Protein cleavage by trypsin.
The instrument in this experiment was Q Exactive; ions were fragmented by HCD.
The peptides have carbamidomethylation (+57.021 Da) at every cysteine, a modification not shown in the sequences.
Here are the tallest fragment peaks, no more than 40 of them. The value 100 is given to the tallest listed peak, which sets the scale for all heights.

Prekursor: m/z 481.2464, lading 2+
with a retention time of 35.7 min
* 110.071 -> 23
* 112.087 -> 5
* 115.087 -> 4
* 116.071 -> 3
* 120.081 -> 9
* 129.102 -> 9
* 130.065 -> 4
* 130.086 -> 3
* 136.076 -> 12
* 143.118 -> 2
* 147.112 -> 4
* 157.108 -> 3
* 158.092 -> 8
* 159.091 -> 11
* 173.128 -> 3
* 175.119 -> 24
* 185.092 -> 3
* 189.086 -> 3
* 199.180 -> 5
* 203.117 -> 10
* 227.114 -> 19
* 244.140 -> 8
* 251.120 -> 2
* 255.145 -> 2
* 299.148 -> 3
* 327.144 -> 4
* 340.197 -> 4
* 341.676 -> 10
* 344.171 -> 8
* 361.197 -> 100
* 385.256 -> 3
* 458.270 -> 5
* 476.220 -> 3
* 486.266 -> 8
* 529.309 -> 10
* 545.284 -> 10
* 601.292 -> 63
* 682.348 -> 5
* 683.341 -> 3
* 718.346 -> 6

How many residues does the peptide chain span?
It has 7 residues.

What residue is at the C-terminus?
R (arginine).

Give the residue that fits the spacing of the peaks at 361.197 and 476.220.
The gap comes to 115.023. The residue that fits is aspartate (D), residue mass 115.027.

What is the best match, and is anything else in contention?
SRLEDWR
ID confidence: 0.98

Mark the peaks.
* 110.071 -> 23 none
* 112.087 -> 5 R-17 immonium
* 115.087 -> 4 none
* 116.071 -> 3 none
* 120.081 -> 9 none
* 129.102 -> 9 none
* 130.065 -> 4 none
* 130.086 -> 3 none
* 136.076 -> 12 none
* 143.118 -> 2 none
* 147.112 -> 4 none
* 157.108 -> 3 y1-18
* 158.092 -> 8 y1-17
* 159.091 -> 11 W immonium
* 173.128 -> 3 none
* 175.119 -> 24 y1
* 185.092 -> 3 none
* 189.086 -> 3 none
* 199.180 -> 5 none
* 203.117 -> 10 none
* 227.114 -> 19 b2-17
* 244.140 -> 8 b2
* 251.120 -> 2 none
* 255.145 -> 2 none
* 299.148 -> 3 none
* 327.144 -> 4 none
* 340.197 -> 4 b3-17
* 341.676 -> 10 none
* 344.171 -> 8 y2-17
* 361.197 -> 100 y2
* 385.256 -> 3 none
* 458.270 -> 5 a4
* 476.220 -> 3 y3
* 486.266 -> 8 b4
* 529.309 -> 10 none
* 545.284 -> 10 none
* 601.292 -> 63 b5
* 682.348 -> 5 none
* 683.341 -> 3 none
* 718.346 -> 6 y5

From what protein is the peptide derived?
Phospho-2-dehydro-3-deoxyheptonate aldolase (DASC09_002700, A0AAV5QEU8, Saccharomycopsis crataegensis), residues 18 to 24.

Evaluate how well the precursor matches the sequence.
The mass error is +0.5 ppm, as the calculated m/z is 481.2461.

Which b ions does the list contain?
b2, b4 and b5.

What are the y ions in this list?
y1, y2, y3 and y5.